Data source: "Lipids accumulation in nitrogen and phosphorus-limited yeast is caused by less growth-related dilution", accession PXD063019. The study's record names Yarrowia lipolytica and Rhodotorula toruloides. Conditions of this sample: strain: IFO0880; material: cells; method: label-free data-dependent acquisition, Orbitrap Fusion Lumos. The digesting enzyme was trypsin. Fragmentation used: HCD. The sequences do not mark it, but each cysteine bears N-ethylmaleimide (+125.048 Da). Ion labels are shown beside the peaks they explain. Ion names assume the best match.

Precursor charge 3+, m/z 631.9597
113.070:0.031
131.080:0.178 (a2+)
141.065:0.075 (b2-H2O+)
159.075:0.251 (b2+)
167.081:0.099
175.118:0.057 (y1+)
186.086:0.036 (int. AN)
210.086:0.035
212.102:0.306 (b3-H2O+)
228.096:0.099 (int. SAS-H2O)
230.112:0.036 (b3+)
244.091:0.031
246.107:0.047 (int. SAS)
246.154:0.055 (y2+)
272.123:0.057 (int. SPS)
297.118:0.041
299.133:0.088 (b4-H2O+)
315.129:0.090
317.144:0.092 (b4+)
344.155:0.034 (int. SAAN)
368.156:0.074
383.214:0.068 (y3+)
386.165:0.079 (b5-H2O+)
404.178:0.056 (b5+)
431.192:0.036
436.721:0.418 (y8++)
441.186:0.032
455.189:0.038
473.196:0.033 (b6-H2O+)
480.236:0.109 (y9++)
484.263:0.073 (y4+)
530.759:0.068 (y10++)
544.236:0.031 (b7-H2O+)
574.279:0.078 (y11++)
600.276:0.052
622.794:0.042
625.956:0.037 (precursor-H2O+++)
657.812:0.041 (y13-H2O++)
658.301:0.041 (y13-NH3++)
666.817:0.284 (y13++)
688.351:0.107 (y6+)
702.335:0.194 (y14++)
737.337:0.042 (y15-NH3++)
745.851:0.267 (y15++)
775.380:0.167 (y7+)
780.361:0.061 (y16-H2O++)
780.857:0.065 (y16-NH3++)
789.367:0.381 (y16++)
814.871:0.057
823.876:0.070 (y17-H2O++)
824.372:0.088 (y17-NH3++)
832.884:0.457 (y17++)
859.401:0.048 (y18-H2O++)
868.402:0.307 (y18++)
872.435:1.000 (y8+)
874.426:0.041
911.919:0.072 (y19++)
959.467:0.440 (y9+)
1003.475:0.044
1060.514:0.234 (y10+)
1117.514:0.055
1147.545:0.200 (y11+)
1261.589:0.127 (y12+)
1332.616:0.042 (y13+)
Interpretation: ASASSSAANSTSPSGFTHAR
Confidence in the match: 99%
Modifications: none | Elemental formula: C76H120N26O31 | Error: -2.1 ppm | Backbone bonds with an ion: 18 of 19 | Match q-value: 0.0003 | Measured neutral mass: 1892.857 Da | Residues the ladder does not order: G15-F16